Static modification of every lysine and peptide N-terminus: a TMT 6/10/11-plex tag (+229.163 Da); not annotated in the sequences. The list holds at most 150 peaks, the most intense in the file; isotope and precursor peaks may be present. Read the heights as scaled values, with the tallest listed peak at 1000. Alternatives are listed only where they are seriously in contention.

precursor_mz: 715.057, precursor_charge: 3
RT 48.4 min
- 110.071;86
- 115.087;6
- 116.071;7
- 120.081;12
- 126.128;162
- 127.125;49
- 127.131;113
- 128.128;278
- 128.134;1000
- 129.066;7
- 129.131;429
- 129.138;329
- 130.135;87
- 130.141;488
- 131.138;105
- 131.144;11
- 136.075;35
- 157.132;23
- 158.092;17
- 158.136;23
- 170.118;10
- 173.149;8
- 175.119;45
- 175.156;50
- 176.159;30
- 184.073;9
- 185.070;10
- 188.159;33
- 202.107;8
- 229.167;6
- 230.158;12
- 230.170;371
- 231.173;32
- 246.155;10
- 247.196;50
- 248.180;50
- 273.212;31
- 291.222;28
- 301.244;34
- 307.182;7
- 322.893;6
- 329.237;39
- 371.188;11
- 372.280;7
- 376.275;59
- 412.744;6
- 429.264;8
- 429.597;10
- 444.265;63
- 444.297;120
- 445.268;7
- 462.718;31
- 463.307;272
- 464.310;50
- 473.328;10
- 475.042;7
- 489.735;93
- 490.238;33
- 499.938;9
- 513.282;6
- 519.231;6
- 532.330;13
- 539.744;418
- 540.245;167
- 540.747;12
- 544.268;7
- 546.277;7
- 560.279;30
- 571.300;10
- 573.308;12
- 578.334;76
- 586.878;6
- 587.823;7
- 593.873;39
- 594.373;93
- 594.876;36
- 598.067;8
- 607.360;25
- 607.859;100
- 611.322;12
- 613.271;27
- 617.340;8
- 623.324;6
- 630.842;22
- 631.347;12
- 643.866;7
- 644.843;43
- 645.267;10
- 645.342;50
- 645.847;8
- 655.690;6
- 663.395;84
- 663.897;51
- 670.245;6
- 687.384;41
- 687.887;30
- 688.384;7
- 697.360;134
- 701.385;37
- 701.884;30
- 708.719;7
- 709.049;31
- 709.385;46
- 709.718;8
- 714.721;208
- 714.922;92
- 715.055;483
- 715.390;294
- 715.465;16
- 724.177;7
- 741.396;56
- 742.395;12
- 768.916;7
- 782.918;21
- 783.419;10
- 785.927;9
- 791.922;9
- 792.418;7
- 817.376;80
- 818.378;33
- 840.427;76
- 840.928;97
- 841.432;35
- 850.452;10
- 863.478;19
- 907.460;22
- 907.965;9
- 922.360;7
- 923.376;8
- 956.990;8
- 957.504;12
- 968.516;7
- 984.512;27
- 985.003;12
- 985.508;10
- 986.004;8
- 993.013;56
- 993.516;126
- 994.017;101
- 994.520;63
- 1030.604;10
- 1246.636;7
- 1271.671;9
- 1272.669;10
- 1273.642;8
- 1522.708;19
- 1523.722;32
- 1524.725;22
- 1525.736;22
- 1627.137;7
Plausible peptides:
1. VDEEDKNIYN[Deamidated]SK with an M+1 precursor (prob. 0.90)
Formula: C85[13C]12H155N18[15N]3O32
Monoisotopic mass: 2141.1461 Da
Explained intensity: 66%
Protein's organism: Plasmodium falciparum
Stretches of unproven order: E4-D5
Peak assignments: 126.128 [tag reporter] | 127.125 [tag reporter] | 127.131 [tag reporter] | 128.128 [tag reporter] | 128.134 [tag reporter] | 129.131 [tag reporter] | 129.138 [tag reporter] | 130.135 [tag reporter] | 130.141 [tag reporter] | 131.138 [tag reporter] | 131.144 [tag reporter] | 136.075 [imm Y] | 230.170 [cleaved tag] | 231.173 [cleaved tag isotope] | 301.244 [a1] | 329.237 [b1] | 376.275 [y1] | 444.265 [b2] | 445.268 [b2 isotope] | 463.307 [y2] | 464.310 [y2 isotope] | 573.308 [b3] | 578.334 [y3] | 587.823 [b6++] | 644.843 [b7++] | 645.342 [b7++ isotope] | 645.847 [b7++ 2nd isotope] | 663.395 [y7++] | 663.897 [y7++ isotope] | 701.385 [b8++] | 701.884 [b8++ isotope] | 708.719 [precursor-H2O+++] | 709.049 [precursor-NH3+++] | 709.385 [precursor-NH3+++ isotope] | 709.718 [precursor-NH3+++ 2nd isotope] | 714.721 [precursor+++] | 715.055 [precursor+++ isotope] | 715.390 [precursor+++ 2nd isotope] | 741.396 [y4] | 742.395 [y4 isotope] | 782.918 [b9++] | 783.419 [b9++ isotope] | 817.376 [b5] | 818.378 [b5 isotope] | 840.427 [b10++] | 840.928 [b10++ isotope] | 841.432 [b10++ 2nd isotope] | 907.460 [y11++] | 907.965 [y11++ isotope] | 968.516 [y6]

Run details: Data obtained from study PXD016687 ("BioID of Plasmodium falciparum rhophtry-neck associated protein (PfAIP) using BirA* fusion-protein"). This sample is of Plasmodium falciparum origin. Enzyme: trypsin.